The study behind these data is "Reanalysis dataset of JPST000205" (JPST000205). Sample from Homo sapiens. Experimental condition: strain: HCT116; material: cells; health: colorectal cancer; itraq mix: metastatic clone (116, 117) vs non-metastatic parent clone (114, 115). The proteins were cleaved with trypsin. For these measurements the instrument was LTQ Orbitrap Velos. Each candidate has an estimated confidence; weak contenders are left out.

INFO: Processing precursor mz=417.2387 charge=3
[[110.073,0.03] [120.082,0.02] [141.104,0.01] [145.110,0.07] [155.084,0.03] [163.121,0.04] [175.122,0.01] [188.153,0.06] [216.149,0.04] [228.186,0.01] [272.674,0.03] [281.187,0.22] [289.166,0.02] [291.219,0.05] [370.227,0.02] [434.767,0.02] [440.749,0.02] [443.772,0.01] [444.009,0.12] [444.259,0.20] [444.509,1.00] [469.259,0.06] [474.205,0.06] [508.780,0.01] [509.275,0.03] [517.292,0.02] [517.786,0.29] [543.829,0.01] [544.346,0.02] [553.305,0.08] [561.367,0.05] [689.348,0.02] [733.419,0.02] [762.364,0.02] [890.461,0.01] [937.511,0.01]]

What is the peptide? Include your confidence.
[iTRAQ4plex]-APGFGDNRK[iTRAQ4plex] - 90%

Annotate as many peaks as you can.
* 120.082 = immonium F
* 145.110 = whole tag
* 188.153 = a1
* 216.149 = b1
* 272.674 = y3-NH3++
* 281.187 = y3++
* 291.219 = y1
* 370.227 = b3
* 440.749 = y6++
* 469.259 = y7++
* 474.205 = int PGFGD
* 508.780 = y8-H2O++
* 509.275 = y8-NH3++
* 517.292 = b4
* 517.786 = y8++
* 544.346 = y3-NH3
* 561.367 = y3
* 689.348 = b6
* 733.419 = y5
* 937.511 = y7

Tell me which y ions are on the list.
y1, y3, y5, y6, y7 and y8.

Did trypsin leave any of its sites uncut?
The count is 1, after R8.